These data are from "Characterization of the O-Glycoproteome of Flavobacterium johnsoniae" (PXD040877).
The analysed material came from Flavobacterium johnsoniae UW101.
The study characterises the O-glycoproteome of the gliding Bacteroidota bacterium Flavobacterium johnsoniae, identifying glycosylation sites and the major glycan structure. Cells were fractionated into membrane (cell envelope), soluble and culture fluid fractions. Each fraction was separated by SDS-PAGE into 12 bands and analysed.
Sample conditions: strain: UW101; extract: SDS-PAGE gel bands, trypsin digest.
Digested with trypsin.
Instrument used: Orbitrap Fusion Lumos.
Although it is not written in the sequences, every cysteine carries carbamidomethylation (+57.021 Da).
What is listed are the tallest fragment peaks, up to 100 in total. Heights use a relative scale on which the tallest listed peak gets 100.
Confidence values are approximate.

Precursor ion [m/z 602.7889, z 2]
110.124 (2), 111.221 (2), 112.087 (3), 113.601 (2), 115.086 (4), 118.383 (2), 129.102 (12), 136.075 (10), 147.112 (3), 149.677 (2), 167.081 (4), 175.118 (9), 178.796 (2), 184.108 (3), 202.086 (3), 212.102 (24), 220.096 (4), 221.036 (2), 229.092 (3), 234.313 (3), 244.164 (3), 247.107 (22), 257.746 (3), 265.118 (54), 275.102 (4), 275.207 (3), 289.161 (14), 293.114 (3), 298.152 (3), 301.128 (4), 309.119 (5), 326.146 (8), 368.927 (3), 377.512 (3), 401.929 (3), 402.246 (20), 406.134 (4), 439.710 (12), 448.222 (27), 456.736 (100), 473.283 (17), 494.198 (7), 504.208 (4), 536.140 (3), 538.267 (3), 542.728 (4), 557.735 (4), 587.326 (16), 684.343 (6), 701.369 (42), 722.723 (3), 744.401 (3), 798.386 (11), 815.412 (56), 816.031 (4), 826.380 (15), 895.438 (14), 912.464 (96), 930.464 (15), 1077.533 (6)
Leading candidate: EYPNNNALNR - 0.99
Modified residues: none
Calculated mass: 1203.5632 Da
Bonds covered: 9 of 9
Taxon: Flavobacterium johnsoniae
Fragment annotation: 112.087 [imm(R-NH3)] | 136.075 [imm(Y)] | 175.118 [y1] | 184.108 [internal-PN-CO] | 212.102 [internal-PN] | 229.092 [internal-NN] | 265.118 [a2] | 275.102 [b2-H2O] | 289.161 [y2] | 293.114 [b2] | 326.146 [internal-PNN] | 402.246 [y3] | 448.222 [y8-NH3 2+] | 456.736 [y8 2+] | 473.283 [y4] | 504.208 [b4] | 538.267 [y9 2+] | 587.326 [y5] | 684.343 [y6-NH3] | 701.369 [y6] | 798.386 [y7-NH3] | 815.412 [y7] | 895.438 [y8-NH3] | 912.464 [y8]